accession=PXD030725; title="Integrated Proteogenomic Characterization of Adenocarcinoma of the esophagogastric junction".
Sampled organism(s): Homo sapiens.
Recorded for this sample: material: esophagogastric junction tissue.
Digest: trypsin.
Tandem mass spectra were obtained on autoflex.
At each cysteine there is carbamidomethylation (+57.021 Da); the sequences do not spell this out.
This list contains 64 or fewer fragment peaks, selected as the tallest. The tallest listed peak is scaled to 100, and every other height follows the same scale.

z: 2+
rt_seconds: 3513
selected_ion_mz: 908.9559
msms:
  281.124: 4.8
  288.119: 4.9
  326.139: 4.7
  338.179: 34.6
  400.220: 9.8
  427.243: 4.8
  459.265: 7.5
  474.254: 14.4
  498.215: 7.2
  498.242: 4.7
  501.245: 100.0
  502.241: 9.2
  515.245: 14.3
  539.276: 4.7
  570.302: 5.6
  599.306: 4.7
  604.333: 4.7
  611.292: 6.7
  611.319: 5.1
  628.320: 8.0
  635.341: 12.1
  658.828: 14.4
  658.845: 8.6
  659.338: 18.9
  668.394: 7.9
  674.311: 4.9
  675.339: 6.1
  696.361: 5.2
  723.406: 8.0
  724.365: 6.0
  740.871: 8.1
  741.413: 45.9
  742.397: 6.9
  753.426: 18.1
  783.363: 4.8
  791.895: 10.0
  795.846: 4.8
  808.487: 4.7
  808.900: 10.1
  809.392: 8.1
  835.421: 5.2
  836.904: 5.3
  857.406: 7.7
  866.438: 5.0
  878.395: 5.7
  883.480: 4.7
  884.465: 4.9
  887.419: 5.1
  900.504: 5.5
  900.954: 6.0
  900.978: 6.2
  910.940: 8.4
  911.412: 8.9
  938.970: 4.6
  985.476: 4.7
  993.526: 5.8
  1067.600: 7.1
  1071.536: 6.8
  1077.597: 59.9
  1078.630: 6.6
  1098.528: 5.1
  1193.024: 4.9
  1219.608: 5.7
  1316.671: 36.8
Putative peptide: SIHYPPETASIMLMAR
How sure: fairly confident
Formula: C80H129N21O23S2; Precursor mass error: -2.2 ppm; Taxon: Homo sapiens; Observed mass: 1815.897 Da
Explained peaks:
338.18  b3
501.25  b4
599.31  internal PETASI
658.85  y12++
808.90  y14++
993.53  y9
1219.61  y11
1316.67  y12